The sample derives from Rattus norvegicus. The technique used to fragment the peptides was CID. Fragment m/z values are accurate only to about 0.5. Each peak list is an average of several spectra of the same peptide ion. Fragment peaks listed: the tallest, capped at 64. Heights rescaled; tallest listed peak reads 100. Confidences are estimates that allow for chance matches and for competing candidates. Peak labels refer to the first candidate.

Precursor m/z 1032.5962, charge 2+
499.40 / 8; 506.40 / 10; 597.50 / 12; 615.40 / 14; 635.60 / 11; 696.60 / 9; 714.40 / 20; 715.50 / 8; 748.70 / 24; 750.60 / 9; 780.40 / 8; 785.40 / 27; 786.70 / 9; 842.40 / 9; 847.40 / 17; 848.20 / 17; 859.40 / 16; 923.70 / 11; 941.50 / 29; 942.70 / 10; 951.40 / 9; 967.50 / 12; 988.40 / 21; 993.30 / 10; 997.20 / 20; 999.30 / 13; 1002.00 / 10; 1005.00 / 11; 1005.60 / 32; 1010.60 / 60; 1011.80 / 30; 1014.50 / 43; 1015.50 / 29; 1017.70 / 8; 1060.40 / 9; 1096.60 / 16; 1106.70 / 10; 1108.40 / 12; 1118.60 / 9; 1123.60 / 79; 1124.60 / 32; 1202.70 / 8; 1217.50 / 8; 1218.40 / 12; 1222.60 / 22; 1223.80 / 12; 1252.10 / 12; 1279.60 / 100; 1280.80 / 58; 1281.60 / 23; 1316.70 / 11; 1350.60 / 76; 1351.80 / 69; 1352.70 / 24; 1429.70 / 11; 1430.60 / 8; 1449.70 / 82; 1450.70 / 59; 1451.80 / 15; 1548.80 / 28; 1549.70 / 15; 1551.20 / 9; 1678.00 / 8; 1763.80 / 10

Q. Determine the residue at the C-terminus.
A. R, that is, arginine.

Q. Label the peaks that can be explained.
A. 506.40 y4; 847.40 y7 +VIE; 1010.60 y8 +Y; 1123.60 y9 +I; 1222.60 y10 +V; 1279.60 y11 +G; 1350.60 y12 +A; 1449.70 y13 +V; 1548.80 y14 +V; 1763.80 y16 +SQ; 615.40 b6; 714.40 b7 +V; 785.40 b8 +A; 842.40 b9 +G; 941.50 b10 +V; 1217.50 b12 +IY; 1316.70 b13 +V; 1429.70 b14 +I; 780.40 b15++ +E; 499.40 b5-NH3; 1678.00 a16; 715.50 b7 M+1; 1124.60 y9 M+1; 1430.60 b14 M+1; 1450.70 y13 M+1; 1549.70 y14 M+1

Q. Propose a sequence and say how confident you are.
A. KATSQVVAGVIYVIEFIAR
Confidence: 99%